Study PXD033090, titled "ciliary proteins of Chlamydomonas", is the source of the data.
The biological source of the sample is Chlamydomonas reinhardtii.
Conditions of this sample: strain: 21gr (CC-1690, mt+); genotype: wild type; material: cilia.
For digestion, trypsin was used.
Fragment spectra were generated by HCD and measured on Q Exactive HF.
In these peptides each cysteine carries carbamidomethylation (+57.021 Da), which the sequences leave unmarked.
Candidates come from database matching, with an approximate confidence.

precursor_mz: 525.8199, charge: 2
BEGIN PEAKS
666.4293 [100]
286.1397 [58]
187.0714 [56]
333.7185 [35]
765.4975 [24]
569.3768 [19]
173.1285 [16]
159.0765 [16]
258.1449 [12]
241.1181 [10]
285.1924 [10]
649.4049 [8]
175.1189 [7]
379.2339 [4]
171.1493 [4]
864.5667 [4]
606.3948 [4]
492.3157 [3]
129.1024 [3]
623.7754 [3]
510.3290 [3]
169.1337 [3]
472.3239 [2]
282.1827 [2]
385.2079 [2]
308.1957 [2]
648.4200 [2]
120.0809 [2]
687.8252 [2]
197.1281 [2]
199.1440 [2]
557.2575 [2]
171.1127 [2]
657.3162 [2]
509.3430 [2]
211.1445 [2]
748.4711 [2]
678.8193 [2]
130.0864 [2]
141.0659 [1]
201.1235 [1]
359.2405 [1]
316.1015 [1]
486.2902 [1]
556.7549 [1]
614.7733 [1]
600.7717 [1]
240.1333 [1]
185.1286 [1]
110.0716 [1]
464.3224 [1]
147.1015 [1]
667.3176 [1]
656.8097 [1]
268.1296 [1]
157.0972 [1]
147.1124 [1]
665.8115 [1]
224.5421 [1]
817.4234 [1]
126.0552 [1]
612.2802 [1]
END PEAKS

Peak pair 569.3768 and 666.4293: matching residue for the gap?
The distance between the peaks is 97.0525, which fits the residue mass of proline (P), 97.0528.

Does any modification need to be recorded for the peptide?
No.

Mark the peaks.
y1 +R at 175.12; y3 +AI at 359.24; y4 +L at 472.32; y5 +P at 569.38; y5++ at 285.19; y6 +P at 666.43; y6++ at 333.72; y7 +V at 765.50; y8 +V at 864.57; b2 +DA at 187.07; b3 +V at 286.14; b4 +V at 385.21; y6-NH3 at 649.40; y7-NH3 at 748.47; b3-H2O at 268.13; a2 at 159.08; a3 at 258.14; internal-VP-CO at 169.13; internal-AV at 171.11; internal-VV-CO at 171.15; internal-LA at 185.13; internal-VP at 197.13; internal-VV at 199.14; internal-PL at 211.14; internal-PLA at 282.18; internal-PPL at 308.20; internal-PPLA at 379.23; internal-PPLAI at 492.32

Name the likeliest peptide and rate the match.
DAVVPPLAIR (prob. 99%)

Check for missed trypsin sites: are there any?
No site was missed.